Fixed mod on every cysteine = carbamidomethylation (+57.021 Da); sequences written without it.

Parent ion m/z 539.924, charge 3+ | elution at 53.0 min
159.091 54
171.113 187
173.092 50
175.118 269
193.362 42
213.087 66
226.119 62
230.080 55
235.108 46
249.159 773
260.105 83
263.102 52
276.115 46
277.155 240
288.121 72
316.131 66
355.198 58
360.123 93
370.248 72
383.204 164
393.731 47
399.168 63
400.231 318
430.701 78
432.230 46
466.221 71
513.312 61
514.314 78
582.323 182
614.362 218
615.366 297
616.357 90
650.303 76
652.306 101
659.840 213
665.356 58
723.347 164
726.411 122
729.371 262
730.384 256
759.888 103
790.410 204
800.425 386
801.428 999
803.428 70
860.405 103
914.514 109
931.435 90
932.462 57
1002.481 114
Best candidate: VAMQWAAHANEAYR
Reliability: high, 99%
PTMs: none
Calculated monoisotopic mass: 1616.7518 Da
Matched intensity: 17%
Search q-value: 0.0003
From protein: Co-chaperone protein HscB homolog (hscB, Q1LPL2)
Location: 48-61
Protein's organism: Cupriavidus metallidurans
Stretches of unproven order: V1-A2, M3-W5, N10-Y13
Matched peaks: 159.091 Imm-W | 171.113 b2 | 175.118 y1 | 430.701 y7(2+) | 466.221 y8(2+) | 650.303 y11-NH3(2+) | 652.306 y5 | 723.347 y6 | 860.405 y7 | 931.435 y8 | 1002.481 y9
Likely interfering peptide: YLADTIPGAR [z=2] - 277.155 b2 | 400.231 y4 | 513.312 y5 | 614.362 y6 | 800.425 y8

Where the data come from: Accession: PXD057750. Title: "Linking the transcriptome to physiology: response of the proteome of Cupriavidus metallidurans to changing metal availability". Sample: Cupriavidus metallidurans CH34. Sample details: medium: Tris-buffered mineral salt medium with sodium gluconate. Enzyme: trypsin. Which instrument and fragmentation? Orbitrap Exploris 480 and HCD.